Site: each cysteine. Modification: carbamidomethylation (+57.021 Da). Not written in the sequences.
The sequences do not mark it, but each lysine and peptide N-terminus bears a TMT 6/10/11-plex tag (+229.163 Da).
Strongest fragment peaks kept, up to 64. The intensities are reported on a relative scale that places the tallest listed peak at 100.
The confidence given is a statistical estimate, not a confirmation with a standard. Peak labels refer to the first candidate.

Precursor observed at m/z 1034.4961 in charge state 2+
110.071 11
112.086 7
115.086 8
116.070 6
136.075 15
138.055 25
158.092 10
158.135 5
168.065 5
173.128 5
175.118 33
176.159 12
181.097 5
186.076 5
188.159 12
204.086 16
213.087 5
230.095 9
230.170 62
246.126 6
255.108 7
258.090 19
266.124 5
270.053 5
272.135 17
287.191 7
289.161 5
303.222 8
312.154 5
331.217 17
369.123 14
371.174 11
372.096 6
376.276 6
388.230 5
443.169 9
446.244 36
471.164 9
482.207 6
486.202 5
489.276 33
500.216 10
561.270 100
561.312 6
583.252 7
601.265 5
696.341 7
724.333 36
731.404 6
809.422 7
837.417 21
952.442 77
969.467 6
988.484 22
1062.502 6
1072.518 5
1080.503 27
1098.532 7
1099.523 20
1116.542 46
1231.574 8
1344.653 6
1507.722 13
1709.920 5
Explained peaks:
mz,ion
112.086,R-NH3 immonium
136.075,Y immonium
158.092,y1-NH3
175.118,y1
230.095,internal PC-CO
230.170,whole tag
258.090,internal PC
272.135,y2-NH3
289.161,y2
303.222,a1
331.217,b1
371.174,internal PCL
388.230,y3
446.244,b2
489.276,y4
500.216,internal PCLE
561.270,b3
601.265,internal PCLET
696.341,a4
724.333,b4
731.404,y6
809.422,a5
837.417,b5
952.442,b6
988.484,y8
1080.503,b7
1098.532,y9-H2O
1099.523,y9-NH3
1116.542,y9
1231.574,y10
1344.653,y11
1507.722,y12
ID: TDDYLDQPCLETVNR
Match confidence: almost certain, 99%
Modified residues: only the fixed ones; Molecular formula: C84[13C]4H139N22[15N]O32S; Theoretical neutral mass: 2066.9782 Da; Precursor error: -0.3 ppm; Intensity explained: 74%; Bonds covered: 12 of 14; From protein: Rab GDP dissociation inhibitor alpha (GDI1, P31150); Residues: 194-208; Taxon: Homo sapiens; Measured neutral mass: 2066.978 Da; Stretches of unproven order: P8-C9, L10-E11

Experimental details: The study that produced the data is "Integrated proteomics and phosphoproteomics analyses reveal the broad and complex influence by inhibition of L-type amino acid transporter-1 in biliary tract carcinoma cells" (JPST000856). The sample was taken from Homo sapiens. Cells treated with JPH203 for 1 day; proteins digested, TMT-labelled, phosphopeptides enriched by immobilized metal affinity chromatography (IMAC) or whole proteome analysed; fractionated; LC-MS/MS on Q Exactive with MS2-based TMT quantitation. Conditions of this sample: strain: KKU-100; material: biliary tract cancer cells; extract: whole proteome. Cleavage enzyme: trypsin. The peptides were measured on Q Exactive.